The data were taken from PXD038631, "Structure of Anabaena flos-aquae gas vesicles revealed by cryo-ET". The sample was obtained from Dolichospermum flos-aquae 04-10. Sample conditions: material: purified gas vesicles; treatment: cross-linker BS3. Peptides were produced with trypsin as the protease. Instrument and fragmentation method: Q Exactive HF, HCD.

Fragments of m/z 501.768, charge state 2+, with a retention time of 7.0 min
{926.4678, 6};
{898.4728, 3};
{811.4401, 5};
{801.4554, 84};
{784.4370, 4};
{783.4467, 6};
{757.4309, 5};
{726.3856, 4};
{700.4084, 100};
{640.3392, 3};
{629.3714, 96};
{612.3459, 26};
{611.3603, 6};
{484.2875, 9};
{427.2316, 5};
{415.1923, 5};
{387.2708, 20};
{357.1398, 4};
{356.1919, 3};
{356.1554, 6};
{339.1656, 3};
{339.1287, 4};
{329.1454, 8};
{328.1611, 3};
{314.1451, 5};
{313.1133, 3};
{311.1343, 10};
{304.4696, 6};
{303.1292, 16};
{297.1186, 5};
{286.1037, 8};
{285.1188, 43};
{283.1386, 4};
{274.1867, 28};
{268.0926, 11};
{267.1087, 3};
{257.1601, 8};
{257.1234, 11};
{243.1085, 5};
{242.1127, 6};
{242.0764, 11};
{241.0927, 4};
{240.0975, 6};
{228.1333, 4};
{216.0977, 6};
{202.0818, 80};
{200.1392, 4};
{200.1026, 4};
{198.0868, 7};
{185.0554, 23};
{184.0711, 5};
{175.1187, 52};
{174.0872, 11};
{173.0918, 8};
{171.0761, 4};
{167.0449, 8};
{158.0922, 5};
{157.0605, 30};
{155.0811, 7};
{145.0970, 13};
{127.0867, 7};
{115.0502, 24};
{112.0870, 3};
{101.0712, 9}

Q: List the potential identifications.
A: SNTAQNIVR
P(correct): 0.99

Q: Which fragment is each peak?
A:
| m/z | ion |
|---|---|
| 700.4084 | y_6+ |
| 629.3714 | y_5+ |
| 801.4554 | y_7+ |
| 202.0818 | b_2+ |
| 175.1187 | y_1+ |
| 285.1188 | b_3-H2O+ |
| 274.1867 | y_2+ |
| 612.3459 | y_5-NH3+ |
| 185.0554 | b_2-NH3+ |
| 387.2708 | y_3+ |
| 303.1292 | b_3+ |
| 145.0970 | int(TA-CO) |
| 174.0872 | a_2+ |
| 101.0712 | Imm-Q |
| 484.2875 | y_4-NH3+ |
| 257.1601 | y_2-NH3+ |
| 173.0918 | int(TA) |
| 286.1037 | b_3-NH3+ |
| 198.0868 | int(NT-H2O) |
| 155.0811 | int(TA-H2O) |
| 356.1554 | b_4-H2O+ |
| 783.4467 | y_7-H2O+ |
| 216.0977 | int(NT) |
| 243.1085 | int(QN) |
| 314.1451 | int(AQN) |
| 415.1923 | int(NTAQ) |
| 427.2316 | int(AQNI) |
| 158.0922 | y_1-NH3+ |
| 184.0711 | b_2-H2O+ |
| 228.1333 | int(NI) |
| 200.1026 | int(AQ) |
| 357.1398 | b_4-NH3+ |
| 784.4370 | y_7-NH3+ |
| 200.1392 | int(NI-CO) |
| 356.1919 | int(QNI) |
| 898.4728 | y_8-NH3+ |
| 112.0870 | Imm-R-NH3 |